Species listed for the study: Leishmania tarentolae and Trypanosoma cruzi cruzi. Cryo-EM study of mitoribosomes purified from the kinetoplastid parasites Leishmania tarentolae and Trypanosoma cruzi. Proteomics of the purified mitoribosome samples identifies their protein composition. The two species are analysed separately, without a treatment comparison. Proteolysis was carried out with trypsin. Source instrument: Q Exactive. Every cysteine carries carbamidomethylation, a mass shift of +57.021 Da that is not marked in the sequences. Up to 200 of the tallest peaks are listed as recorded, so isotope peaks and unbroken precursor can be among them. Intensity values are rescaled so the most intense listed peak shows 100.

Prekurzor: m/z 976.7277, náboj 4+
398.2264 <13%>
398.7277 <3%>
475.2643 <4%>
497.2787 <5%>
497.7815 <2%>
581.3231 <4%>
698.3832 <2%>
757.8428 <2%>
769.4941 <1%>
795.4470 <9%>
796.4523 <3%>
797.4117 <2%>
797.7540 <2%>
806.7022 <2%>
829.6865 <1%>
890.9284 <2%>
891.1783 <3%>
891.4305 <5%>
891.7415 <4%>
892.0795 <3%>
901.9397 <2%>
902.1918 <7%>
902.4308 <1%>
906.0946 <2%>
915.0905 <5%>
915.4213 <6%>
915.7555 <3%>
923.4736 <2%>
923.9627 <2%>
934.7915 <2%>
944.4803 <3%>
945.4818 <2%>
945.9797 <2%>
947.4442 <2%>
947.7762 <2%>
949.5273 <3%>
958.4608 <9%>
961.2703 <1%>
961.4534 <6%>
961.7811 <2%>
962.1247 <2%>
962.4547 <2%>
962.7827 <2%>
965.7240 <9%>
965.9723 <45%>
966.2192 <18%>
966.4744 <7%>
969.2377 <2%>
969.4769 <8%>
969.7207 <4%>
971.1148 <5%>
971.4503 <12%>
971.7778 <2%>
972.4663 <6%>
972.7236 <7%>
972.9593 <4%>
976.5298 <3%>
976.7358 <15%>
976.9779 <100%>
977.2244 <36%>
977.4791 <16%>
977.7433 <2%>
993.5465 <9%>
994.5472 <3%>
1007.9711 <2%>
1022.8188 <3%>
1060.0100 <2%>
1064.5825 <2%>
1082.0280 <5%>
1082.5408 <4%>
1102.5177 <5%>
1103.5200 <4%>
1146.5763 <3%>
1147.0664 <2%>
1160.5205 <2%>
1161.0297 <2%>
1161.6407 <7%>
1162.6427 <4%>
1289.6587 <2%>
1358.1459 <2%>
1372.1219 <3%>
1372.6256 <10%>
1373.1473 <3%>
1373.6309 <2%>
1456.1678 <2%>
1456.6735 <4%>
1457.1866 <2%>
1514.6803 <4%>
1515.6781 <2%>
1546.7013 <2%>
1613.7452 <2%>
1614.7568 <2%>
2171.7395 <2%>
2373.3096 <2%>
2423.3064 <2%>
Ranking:
- LADYRPEGEAPGEEVKSDAPAVPSPAAPAPTPPPSGGKR with a calcium ion in place of two protons (+37.947 Da) (unlocalised): low
Peak identities: 398.2264: y(8)(2+), 398.7277: y(8)(2+) isotope, 497.2787: y(10)(2+), 497.7815: y(10)(2+) isotope, 581.3231: y(12)(2+), 698.3832: y(7), 757.8428: b(14)(2+), 795.4470: y(8), 796.4523: y(8) isotope, 797.4117: y(25)(3+), 901.9397: y(36)(4+), 902.1918: y(36)(4+) isotope, 915.0905: b(27)(3+), 915.4213: b(27)(3+) isotope, 915.7555: b(27)(3+) 2nd isotope, 934.7915: y(29)(3+), 947.4442: b(28)(3+), 947.7762: b(28)(3+) isotope, 958.4608: y(30)(3+), 971.1148: b(29)(3+), 971.4503: b(29)(3+) isotope, 971.7778: b(29)(3+) 2nd isotope, 972.4663: precursor-NH3(4+), 972.7236: precursor-NH3(4+) isotope, 993.5465: y(10), 994.5472: y(10) isotope, 1064.5825: y(11), 1082.0280: y(23)(2+), 1102.5177: b(10), 1103.5200: b(10) isotope, 1160.5205: b(22)(2+), 1161.0297: b(22)(2+) isotope, 1161.6407: y(12), 1162.6427: y(12) isotope, 1372.1219: b(27)(2+), 1372.6256: b(27)(2+) isotope, 1456.1678: b(29)(2+), 1456.6735: b(29)(2+) isotope, 1457.1866: b(29)(2+) 2nd isotope, 1514.6803: b(14), 1515.6781: b(14) isotope, 1546.7013: b(31)-NH3(2+), 1613.7452: b(15), 1614.7568: b(15) isotope